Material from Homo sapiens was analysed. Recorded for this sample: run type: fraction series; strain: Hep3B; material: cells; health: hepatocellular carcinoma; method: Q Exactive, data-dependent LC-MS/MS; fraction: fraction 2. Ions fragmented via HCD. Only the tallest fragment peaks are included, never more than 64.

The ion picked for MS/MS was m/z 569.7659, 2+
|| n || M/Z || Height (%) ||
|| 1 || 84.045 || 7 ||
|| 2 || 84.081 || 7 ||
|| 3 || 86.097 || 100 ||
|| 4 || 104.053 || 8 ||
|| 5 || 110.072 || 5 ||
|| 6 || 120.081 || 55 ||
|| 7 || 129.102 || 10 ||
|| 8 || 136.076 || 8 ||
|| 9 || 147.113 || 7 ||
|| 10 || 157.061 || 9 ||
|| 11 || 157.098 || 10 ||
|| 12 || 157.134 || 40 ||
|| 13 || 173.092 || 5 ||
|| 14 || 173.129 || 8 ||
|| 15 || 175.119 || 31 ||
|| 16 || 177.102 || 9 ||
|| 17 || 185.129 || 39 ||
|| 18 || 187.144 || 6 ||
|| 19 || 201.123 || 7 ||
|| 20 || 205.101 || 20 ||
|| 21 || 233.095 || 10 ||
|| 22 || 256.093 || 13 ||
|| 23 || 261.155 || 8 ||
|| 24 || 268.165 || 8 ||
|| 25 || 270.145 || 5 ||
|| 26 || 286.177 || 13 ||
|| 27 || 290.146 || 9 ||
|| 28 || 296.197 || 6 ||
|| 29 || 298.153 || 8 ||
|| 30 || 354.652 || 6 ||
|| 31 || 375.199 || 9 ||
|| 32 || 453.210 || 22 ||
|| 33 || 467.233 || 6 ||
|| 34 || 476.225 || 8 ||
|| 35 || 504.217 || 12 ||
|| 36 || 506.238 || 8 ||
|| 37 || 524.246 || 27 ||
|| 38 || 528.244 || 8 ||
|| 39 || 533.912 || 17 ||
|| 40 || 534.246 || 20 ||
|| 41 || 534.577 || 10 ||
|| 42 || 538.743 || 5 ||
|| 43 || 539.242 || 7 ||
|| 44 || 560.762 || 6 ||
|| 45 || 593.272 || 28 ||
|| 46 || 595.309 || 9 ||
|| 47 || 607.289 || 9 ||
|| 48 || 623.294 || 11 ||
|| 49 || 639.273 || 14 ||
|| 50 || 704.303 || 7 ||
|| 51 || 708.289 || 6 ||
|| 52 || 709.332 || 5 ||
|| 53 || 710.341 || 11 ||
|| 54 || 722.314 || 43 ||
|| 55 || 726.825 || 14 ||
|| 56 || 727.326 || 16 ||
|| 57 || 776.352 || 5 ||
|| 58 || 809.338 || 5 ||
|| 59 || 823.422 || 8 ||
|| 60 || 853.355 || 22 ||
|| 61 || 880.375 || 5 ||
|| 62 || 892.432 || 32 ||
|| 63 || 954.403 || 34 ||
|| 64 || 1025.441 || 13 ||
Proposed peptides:
1. LATMESMNGGK [99%]
Calculated monoisotopic mass: 1137.5158 Da
Precursor mass error: +1.2 ppm
Explained intensity: 50%
Source protein: Aldehyde dehydrogenase 1A1 (ALDH1A1, P00352)
Precursor neutral mass: 1137.517 Da
What each peak is: 86.10 = imm. L/I; 722.31 = y7; 157.13 = a2; 185.13 = b2; 954.40 = y9; 593.27 = y6; 853.36 = y8; 205.10 = int(TM-CO); 286.18 = b3; 1025.44 = y10; 504.22 = y10-H2O++; 129.10 = y1-H2O; 233.10 = int(TM); 375.20 = y4; 261.16 = y3; 104.05 = imm. M; 528.24 = b5-H2O; 506.24 = y5; 268.17 = b3-H2O; 84.05 = imm. E-H2O; 704.30 = y7-H2O; 147.11 = y1; 84.08 = imm. K-NH3; 560.76 = p-H2O++; 173.09 = int(AT)